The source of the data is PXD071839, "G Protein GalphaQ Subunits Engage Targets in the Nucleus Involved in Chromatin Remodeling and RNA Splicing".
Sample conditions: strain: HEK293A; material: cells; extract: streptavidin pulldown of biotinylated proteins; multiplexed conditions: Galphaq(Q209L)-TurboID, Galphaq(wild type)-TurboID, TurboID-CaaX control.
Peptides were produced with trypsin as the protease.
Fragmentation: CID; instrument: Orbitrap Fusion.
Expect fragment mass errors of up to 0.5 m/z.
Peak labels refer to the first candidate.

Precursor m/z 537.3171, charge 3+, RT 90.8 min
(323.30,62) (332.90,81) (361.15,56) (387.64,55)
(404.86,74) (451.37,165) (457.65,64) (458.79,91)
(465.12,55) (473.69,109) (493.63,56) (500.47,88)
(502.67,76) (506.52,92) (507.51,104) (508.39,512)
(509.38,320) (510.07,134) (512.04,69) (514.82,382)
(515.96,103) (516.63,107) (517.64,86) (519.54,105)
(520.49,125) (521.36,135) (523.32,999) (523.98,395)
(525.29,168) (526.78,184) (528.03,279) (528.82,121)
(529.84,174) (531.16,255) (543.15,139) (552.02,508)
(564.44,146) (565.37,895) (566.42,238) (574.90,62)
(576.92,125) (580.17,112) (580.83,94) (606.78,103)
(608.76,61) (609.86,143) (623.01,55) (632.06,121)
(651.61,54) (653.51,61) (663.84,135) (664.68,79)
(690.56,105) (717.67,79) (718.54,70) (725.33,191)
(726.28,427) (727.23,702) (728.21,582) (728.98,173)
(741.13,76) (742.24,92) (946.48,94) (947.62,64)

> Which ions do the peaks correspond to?
y1 +K[+304.2071] 451.37, y2 +G 508.39, y3 +G 565.37, y4(2+) +V 332.90, y6(2+) +SG 404.86, y9(2+) +LNL 574.90, b10 946.48, b10(2+) 473.69, b11(2+) +V 523.32, b12(2+) +G 552.02, y3 13C 566.42, b10 13C 947.62

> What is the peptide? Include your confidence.
  VHAPGLNLSGVGGK[+304.2071] (near certain)

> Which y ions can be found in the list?
y1, y2, y3, y4, y6 and y9.